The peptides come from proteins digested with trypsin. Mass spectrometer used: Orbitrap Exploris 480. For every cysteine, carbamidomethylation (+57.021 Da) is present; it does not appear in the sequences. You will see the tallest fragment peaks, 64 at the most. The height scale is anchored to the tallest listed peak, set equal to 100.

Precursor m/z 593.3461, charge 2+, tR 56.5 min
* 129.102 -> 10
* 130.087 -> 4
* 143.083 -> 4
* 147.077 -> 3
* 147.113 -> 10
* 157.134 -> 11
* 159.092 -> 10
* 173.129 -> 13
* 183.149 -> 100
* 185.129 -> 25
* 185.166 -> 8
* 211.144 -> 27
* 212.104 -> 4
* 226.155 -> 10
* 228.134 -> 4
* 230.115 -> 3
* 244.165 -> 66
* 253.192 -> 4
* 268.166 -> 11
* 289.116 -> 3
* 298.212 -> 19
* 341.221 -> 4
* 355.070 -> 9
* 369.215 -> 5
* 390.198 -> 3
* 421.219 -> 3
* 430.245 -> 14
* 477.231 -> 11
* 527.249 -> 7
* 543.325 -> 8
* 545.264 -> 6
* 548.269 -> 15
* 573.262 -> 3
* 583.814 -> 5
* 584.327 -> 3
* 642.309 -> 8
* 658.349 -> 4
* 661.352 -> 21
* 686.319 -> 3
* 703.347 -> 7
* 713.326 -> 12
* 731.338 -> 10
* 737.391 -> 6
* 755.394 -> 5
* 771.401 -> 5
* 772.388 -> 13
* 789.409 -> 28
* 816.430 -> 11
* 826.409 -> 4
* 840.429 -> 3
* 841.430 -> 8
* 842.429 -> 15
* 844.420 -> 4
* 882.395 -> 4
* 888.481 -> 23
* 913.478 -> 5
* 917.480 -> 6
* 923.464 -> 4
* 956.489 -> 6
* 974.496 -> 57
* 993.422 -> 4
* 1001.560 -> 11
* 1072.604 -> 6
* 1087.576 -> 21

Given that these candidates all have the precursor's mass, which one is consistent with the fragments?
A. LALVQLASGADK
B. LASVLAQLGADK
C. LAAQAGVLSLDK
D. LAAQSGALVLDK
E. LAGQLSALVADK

Option A: LALVQLASGADK. Count of matched b and y ions: 11 for A, 5 for B, 4 for C, 4 for D and 4 for E.

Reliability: very strong, 99%
Peak identities: [(129.102, "y1-18"), (130.087, "y1-17"), (147.113, "y1"), (157.134, "a2"), (185.129, "b2"), (298.212, "b3"), (341.221, "LVQ internal"), (390.198, "y4"), (477.231, "y5"), (548.269, "y6"), (661.352, "y7"), (771.401, "y8-18"), (772.388, "y8-17"), (789.409, "y8"), (888.481, "y9"), (1001.560, "y10"), (1072.604, "y11")]